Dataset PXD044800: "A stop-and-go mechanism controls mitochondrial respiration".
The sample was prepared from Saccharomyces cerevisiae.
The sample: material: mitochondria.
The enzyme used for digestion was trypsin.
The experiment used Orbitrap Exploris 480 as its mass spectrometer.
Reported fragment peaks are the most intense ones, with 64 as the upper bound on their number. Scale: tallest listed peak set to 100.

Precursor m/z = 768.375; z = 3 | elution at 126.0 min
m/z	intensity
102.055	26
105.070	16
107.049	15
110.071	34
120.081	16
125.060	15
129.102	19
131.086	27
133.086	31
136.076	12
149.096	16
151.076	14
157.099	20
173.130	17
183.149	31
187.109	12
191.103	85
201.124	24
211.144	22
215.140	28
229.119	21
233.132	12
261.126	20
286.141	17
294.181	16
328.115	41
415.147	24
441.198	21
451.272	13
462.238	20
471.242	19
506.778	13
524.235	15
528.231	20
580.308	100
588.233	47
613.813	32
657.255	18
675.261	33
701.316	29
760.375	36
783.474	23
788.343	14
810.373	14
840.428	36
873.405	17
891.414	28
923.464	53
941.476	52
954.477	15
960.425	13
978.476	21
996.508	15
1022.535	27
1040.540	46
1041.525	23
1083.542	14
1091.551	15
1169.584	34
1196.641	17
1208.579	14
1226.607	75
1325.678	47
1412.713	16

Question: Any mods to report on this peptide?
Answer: The answer is yes: oxidation on M18.

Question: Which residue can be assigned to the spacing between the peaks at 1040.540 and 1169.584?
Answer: They sit 129.044 apart, and that matches glutamate (E) (residue mass 129.043).

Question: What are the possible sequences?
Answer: LSLHEPYTVEGVSPDDLM[Oxidation]LTA [95%]

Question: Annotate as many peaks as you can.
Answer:
Imm-E: 102.055
Imm-H: 110.071
int. GV-CO: 129.102
Imm-Y: 136.076
int. GV: 157.099
a2+: 173.130
int. VS: 187.109
y2+: 191.103
b2+: 201.124
int. LT: 215.140
int. VE: 229.119
int. PY: 261.126
int. VEG: 286.141
int. PDD: 328.115
int. SPDD: 415.147
int. PDDL: 441.198
b4+: 451.272
b8-H2O++: 462.238
b8++: 471.242
b5+: 580.308
int. PDDLM[Oxidation]: 588.233
b11++: 613.813
int. PDDLM[Oxidation]L: 701.316
b7+: 840.428
y8-H2O+: 873.405
y8+: 891.414
b8-H2O+: 923.464
b8+: 941.476
y9-H2O+: 960.425
b9-H2O+: 1022.535
b9+: 1040.540
b10+: 1169.584
b11+: 1226.607
b12+: 1325.678
b13+: 1412.713

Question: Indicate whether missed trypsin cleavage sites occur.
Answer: Count: 0.

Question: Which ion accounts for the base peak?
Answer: The ion b5+ accounts for m/z 580.308: the first 5 residues (LSLHE), charge 1+.

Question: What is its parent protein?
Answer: Plasma membrane ATPase 1 (PMA1, P05030), residues 388 to 408; the same sequence is also encoded elsewhere (other genes: 1).

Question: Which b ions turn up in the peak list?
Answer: b2, b4, b5, b7, b8, b9, b10, b11, b12 and b13.